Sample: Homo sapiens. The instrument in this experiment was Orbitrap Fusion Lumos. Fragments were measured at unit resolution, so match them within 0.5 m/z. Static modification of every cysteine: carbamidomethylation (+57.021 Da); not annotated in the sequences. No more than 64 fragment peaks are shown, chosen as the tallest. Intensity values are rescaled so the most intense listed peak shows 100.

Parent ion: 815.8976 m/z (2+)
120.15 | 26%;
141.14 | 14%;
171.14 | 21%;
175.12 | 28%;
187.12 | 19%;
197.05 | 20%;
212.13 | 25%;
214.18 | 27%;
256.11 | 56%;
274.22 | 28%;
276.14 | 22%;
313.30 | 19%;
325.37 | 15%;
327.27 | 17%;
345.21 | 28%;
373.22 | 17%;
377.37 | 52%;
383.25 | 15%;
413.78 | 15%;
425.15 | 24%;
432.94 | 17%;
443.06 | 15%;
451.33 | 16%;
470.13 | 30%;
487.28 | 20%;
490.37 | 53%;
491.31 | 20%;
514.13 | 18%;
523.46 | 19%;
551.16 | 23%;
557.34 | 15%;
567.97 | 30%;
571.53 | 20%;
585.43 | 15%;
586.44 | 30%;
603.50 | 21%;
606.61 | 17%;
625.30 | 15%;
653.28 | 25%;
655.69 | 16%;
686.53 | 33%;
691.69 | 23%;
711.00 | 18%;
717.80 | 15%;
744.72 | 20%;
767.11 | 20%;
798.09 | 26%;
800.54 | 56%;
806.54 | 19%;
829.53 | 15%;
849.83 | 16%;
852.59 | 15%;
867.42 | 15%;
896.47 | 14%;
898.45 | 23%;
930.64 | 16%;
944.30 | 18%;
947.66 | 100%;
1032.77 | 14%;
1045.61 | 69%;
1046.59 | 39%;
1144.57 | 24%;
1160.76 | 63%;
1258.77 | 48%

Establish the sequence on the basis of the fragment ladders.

The precursor sits at m/z 815.8976 with charge 2+, so the neutral mass is 1629.781 Da.

y series, read from the C-terminus, beginning at water plus a proton (19.018):
y1 175.12: +156.10 = R
y2 276.14: +101.02 = T
y3 377.37: +101.23 = T
y4 490.37: +113.00 = L/I
y5 603.50: +113.13 = L/I
y? 898.45: +294.95 = an open gap
y? 1045.61: +147.16 = F
y? 1144.57: +98.96 = V
y? 1258.77: +114.20 = N
Remainder from the last y ion to MH+: 372.02 = perhaps W + W

Beginning at a proton (1.007), read the b ions from the N-terminus:
b? 274.22: +273.21 = possibly C(+57.02) + L/I, or S + W
b? 373.22: +99.00 = V
b? 487.28: +114.06 = N
b? 586.44: +99.16 = V

So far the sequence reads [273.21]VNVF[294.95]LLTTR, with masses in place of the unread parts. Each L may be isoleucine.

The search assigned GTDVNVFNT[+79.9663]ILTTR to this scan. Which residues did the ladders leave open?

273.21: GTD, 273.096 by calculation
294.95: NT[+79.9663], 295.057 by calculation
Total: 1629.776 Da calculated, 1629.781 Da from the precursor.

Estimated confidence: almost certain
Ion assignments:
175.12 y1+
276.14 y2+
377.37 y3+
490.37 y4+
603.50 y5+
898.45 y7+
1045.61 y8+
523.46 y8++
1144.57 y9+
1258.77 y10+
274.22 b3+
373.22 b4+
487.28 b5+
586.44 b6+
585.43 y5-H2O+
686.53 y6-H3PO4+
800.54 y7-H3PO4+
947.66 y8-H3PO4+
1160.76 y10-H3PO4+
141.14 b2-H2O+
256.11 b3-H2O+
470.13 b5-NH3+
829.53 b8-H2O+
930.64 b9-H3PO4+
345.21 a4+
767.11 precursor-H3PO4++
120.15 imm F
491.31 y4+ 13C
1046.59 y8+ 13C